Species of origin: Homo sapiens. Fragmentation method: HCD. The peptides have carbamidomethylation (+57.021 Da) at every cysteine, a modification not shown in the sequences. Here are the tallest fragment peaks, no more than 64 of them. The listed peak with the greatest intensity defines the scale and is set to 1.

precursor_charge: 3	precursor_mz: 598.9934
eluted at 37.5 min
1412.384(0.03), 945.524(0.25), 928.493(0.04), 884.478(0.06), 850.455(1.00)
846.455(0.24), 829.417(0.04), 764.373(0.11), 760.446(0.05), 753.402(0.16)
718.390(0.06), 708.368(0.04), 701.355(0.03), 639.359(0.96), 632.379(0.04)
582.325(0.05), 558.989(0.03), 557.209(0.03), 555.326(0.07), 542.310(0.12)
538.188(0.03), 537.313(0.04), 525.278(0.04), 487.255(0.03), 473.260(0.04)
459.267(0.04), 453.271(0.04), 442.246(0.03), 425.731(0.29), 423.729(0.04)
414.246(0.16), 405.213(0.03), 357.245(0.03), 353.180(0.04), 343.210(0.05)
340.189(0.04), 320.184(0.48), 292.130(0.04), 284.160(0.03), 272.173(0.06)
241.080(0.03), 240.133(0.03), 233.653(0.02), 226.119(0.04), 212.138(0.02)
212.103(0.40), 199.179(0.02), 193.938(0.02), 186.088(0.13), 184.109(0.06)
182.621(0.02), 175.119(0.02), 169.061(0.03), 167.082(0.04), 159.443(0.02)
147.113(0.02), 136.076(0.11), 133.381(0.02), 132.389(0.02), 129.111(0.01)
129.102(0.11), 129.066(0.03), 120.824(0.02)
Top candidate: GQQKLYQVPNPQAAPR
Assignment confidence: secure, 99%
Modifications: none | Elemental formula: C79H127N25O23 | Theoretical neutral mass: 1793.9537 Da | Intensity explained: 81% | Species: Homo sapiens | Observed mass: 1793.958 Da | Order taken from the database: G1-Q2, Q3-K4
Fragment assignments: 136.076: immonium Y, 169.061: b2-NH3, 175.119: y1, 184.109: int PN-CO, 186.088: b2, 212.103: int PN, 226.119: int PQ, 240.133: int AAP, 272.173: y2, 292.130: int YQ, 320.184: y6++, 343.210: y3, 405.213: int LYQ, 414.246: y4, 423.729: b7++, 425.731: y8++, 442.246: b4, 473.260: b8++, 525.278: y5-NH3, 537.313: b5-H2O, 542.310: y5, 555.326: b5, 639.359: y6, 718.390: b6, 753.402: y7, 829.417: b7-NH3, 846.455: b7, 850.455: y8, 928.493: b8-NH3, 945.524: b8